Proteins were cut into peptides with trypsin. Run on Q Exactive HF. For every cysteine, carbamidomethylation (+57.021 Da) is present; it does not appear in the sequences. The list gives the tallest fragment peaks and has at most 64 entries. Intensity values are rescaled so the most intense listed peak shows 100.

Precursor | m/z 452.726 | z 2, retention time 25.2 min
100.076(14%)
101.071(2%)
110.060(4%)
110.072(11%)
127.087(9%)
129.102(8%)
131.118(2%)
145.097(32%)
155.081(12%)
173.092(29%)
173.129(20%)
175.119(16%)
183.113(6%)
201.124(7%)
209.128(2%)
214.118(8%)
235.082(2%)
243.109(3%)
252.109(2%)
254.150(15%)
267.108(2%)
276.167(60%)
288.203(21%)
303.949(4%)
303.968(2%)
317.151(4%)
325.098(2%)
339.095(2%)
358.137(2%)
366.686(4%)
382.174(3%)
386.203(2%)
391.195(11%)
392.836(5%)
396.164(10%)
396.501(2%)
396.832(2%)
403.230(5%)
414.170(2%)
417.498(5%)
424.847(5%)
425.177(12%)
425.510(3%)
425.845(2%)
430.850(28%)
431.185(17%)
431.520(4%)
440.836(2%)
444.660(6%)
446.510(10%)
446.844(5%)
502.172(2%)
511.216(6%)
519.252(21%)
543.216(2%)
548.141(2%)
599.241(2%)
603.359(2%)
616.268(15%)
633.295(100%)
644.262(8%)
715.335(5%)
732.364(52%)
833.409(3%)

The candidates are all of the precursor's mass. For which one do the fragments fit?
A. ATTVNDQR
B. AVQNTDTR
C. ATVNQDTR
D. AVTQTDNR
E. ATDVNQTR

The answer is C, ATVNQDTR. Per candidate, the matched b and y ions number 5 for A, 4 for B, 11 for C, 4 for D and 6 for E.

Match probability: 99%
Peak identities:
633.30 y5
276.17 y2
732.36 y6
145.10 a2
173.09 b2
519.25 y4
173.13 int(TV-CO)
175.12 y1
254.15 b3-H2O
616.27 y5-NH3
155.08 b2-H2O
391.20 y3
214.12 int(VN)
201.12 int(TV)
183.11 int(TV-H2O)
715.34 y6-NH3
317.15 y5^2
366.69 y6^2
833.41 y7
243.11 int(NQ)
386.20 b4
101.07 imm Q
358.14 int(NQD)